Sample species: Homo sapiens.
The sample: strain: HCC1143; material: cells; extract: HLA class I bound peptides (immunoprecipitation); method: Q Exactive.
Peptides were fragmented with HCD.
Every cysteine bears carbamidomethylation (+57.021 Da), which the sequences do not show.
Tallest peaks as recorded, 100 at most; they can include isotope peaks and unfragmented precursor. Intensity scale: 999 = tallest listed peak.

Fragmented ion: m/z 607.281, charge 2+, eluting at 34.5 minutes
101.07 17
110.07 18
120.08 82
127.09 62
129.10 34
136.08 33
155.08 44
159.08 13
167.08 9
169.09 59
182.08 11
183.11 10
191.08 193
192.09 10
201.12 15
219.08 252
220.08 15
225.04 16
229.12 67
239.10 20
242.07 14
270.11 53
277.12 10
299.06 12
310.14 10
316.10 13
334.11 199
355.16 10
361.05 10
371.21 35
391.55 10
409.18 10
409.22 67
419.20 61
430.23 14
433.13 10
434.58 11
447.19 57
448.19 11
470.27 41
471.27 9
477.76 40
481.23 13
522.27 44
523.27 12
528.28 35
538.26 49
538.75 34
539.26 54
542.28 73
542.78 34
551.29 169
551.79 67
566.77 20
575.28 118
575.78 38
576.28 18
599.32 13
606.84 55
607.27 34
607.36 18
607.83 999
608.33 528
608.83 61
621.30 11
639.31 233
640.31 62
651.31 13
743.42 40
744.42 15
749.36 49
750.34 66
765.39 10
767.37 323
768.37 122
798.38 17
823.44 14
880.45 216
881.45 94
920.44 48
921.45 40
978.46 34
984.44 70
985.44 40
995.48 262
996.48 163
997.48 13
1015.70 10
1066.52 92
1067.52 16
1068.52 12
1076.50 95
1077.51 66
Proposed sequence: M(ox)ADIQTERAY (confidence 99%)
Calculated monoisotopic mass: 1212.5445 Da; Explained intensity: 48%; Cleavages seen: 9 of 9; Species: Homo sapiens; Observed mass: 1212.547 Da; Residues whose order the peaks leave open: none
Fragment assignments:
101.07  imm Q
136.08  imm Y
155.08  b2-CH4SO
182.08  y1
191.08  a2
192.09  a2 isotope
201.12  internal DI-CO
219.08  b2
220.08  b2 isotope
229.12  internal DI
270.11  b3-CH4SO
316.10  b3-H2O
334.11  b3
409.22  y3
419.20  a4
447.19  b4
448.19  b4 isotope
481.23  b8++
538.26  y4
575.28  parent-CH4SO++
575.78  parent-CH4SO++ isotope
621.30  y5-H2O
639.31  y5
640.31  y5 isotope
749.36  y6-H2O
750.34  y6-NH3
767.37  y6
768.37  y6 isotope
880.45  y7
881.45  y7 isotope
978.46  y8-NH3
995.48  y8
996.48  y8 isotope
1066.52  y9
1067.52  y9 isotope
1068.52  y9 2nd isotope